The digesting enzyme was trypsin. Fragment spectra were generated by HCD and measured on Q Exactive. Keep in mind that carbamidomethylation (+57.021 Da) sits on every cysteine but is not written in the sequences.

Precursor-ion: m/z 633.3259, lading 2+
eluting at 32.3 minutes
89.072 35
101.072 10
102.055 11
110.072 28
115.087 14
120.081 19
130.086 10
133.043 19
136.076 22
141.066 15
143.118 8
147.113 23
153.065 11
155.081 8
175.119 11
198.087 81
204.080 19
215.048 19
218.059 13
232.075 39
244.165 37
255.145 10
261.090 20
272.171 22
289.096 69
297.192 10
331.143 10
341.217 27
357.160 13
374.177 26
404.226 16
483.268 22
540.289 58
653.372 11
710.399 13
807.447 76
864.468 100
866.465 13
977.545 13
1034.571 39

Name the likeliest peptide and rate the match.
ACGLGPGLGPNPR
Posterior probability: 99%

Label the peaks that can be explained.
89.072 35 unassigned
101.072 10 unassigned
102.055 11 unassigned
110.072 28 unassigned
115.087 14 unassigned
120.081 19 unassigned
130.086 10 unassigned
133.043 19 imm. C(cam)
136.076 22 unassigned
141.066 15 unassigned
143.118 8 unassigned
147.113 23 unassigned
153.065 11 unassigned
155.081 8 internal GP
175.119 11 y1
198.087 81 unassigned
204.080 19 a2
215.048 19 unassigned
218.059 13 internal CG
232.075 39 b2
244.165 37 unassigned
255.145 10 y2-NH3
261.090 20 unassigned
272.171 22 y2
289.096 69 b3
297.192 10 unassigned
331.143 10 internal CGL
341.217 27 unassigned
357.160 13 unassigned
374.177 26 unassigned
404.226 16 y8(2+)
483.268 22 y4
540.289 58 y5
653.372 11 y6
710.399 13 y7
807.447 76 y8
864.468 100 y9
866.465 13 unassigned
977.545 13 y10
1034.571 39 y11

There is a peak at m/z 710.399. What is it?
That's y7 at m/z 710.399, in other words the last 7 residues (GLGPNPR), charge 1+.

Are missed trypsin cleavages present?
None.